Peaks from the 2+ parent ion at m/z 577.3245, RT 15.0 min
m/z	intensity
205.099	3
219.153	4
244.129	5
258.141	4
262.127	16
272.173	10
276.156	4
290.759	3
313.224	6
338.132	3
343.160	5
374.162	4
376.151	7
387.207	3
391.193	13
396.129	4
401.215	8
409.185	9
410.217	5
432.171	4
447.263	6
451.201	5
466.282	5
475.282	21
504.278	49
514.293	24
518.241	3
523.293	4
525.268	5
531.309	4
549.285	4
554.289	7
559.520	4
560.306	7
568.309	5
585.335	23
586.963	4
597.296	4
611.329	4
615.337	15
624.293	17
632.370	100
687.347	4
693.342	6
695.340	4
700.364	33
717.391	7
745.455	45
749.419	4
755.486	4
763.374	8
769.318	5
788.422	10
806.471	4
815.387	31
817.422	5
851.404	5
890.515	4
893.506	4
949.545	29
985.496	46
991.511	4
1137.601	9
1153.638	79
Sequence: GFGFIKLESR
Conf.: secure
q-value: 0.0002 | Protein's organism: Homo sapiens | Neutral mass: 1152.634 Da
Peak labels: 632.370: y5; 1153.638: precursor; 504.278: y4; 745.455: y6; 949.545: y8; 475.282: y8^2+; 615.337: y5-NH3; 391.193: y3; 409.185: b4; 568.309: precursor-H2O^2+; 374.162: y3-NH3; 205.099: b2

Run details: The sample originates from Homo sapiens. Recorded for this sample: strain: HUVEC; method: timsTOF Pro DDA-PASEF positive mode, C18 nanoLC. Enzyme used for proteolysis: trypsin.